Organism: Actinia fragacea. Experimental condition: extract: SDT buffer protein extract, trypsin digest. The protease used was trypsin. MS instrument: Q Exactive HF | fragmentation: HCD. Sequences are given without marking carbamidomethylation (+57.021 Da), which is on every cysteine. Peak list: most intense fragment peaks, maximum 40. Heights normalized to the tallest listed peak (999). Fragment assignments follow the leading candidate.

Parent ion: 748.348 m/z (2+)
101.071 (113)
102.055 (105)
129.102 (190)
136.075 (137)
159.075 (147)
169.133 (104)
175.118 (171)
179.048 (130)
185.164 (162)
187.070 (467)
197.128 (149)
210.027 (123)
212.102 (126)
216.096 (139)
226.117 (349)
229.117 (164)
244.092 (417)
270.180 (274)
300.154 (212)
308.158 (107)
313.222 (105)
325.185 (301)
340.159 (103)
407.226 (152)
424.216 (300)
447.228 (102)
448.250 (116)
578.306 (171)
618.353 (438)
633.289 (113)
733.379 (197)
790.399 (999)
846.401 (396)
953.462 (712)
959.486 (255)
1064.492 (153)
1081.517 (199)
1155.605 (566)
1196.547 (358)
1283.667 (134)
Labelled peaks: y8 at 790.399, y9 at 953.462, b2 at 187.070, y6 at 618.353, internal-DQ at 244.092, y11 at 1196.547, b3 at 300.154, y10 at 1081.517, y7 at 733.379, y1 at 175.118, internal-LD at 229.117, y10-NH3 at 1064.492, a2 at 159.075, internal-DQ-CO at 216.096, imm. Y at 136.075, y4 at 448.250, imm. Q at 101.071
Peptide matches:
- DALDQYGN[Deamidated]GLSSVR, probability 90%
Modified residues: deamidation on N8; Molecular formula: C62H98N18O25; Calculated monoisotopic mass: 1494.6951 Da; Intensity explained: 53%; Cleavages seen: 9 of 13; From protein: 2-amino-3-ketobutyrate coenzyme A ligase, mitochondrial (LOC116306389, A0A6P8J2K4)